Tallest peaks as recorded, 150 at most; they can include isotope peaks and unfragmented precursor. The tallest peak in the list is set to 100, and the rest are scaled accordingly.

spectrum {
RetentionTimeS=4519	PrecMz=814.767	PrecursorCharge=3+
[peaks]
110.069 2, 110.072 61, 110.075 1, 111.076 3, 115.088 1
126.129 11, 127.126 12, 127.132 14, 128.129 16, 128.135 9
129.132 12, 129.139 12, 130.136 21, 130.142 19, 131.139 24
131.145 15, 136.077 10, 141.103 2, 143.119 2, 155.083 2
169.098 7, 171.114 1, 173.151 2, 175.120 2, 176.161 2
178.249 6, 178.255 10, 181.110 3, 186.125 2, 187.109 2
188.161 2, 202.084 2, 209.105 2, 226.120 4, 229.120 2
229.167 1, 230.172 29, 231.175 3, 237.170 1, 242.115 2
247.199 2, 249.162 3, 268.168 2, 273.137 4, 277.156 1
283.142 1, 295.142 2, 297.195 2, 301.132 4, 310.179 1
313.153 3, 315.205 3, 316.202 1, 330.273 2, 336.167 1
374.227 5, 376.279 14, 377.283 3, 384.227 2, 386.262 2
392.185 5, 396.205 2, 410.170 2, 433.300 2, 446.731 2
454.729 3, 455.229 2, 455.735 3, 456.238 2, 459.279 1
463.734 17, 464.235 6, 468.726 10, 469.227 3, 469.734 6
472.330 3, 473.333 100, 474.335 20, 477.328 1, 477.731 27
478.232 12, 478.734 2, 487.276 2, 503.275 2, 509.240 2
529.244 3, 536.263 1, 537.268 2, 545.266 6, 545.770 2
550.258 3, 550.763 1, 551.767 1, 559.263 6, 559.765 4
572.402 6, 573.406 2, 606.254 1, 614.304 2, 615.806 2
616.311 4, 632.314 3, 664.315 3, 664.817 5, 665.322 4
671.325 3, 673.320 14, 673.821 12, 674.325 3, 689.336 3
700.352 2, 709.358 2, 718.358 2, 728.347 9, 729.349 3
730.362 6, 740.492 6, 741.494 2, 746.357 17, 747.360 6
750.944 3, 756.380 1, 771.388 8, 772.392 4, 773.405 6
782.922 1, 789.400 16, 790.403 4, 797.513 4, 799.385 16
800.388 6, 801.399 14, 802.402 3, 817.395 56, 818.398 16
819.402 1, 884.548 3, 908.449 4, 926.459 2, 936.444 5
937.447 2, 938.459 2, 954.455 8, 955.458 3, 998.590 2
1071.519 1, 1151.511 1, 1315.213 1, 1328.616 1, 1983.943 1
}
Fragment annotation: none
Best match: none found
Measured neutral mass: 2441.279 Da

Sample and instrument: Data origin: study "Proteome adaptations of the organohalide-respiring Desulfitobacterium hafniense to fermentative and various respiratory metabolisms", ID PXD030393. The sample was prepared from Desulfitobacterium hafniense DCB-2. Sample details: strain: DCB-2; material: cells; extract: OFF-Gel peptide fraction; fraction: 01. Protease for the digest: trypsin. The spectra come from Orbitrap Fusion Lumos, and fragmentation was by HCD.